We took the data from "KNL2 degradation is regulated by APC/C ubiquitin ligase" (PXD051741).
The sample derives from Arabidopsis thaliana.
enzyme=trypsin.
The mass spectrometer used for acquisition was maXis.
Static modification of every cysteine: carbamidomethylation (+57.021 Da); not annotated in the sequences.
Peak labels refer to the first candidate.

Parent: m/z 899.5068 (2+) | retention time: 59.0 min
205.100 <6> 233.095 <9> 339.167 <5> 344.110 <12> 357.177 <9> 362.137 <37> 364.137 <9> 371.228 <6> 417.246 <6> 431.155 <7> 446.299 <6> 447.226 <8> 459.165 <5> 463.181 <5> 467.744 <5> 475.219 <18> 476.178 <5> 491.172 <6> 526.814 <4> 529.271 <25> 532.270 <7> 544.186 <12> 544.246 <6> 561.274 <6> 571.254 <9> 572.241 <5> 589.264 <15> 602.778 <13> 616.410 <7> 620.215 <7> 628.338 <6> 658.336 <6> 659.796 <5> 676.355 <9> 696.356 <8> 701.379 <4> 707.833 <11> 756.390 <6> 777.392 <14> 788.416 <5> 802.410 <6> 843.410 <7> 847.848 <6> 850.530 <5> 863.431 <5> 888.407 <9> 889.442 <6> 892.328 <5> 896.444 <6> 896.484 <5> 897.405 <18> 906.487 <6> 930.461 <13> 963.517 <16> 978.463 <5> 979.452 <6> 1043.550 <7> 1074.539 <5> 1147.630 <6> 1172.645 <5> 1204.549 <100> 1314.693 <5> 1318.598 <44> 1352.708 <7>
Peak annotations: y4 529.271, y5 +V 628.338, y6 +Q 756.390, y8 +SS 930.461, y9 +L 1043.550, y12 +ASL 1314.693, b4 371.228, b9-H2O 850.530
First choice: ITGVIASLLSSQVPEQR (prob. 90%)
PTMs: none
Error: -0.3 ppm
Cleavages seen: 7 of 16
Precursor neutral mass: 1796.999 Da
Order taken from the database: I1-V4, A6-L8, P14-R17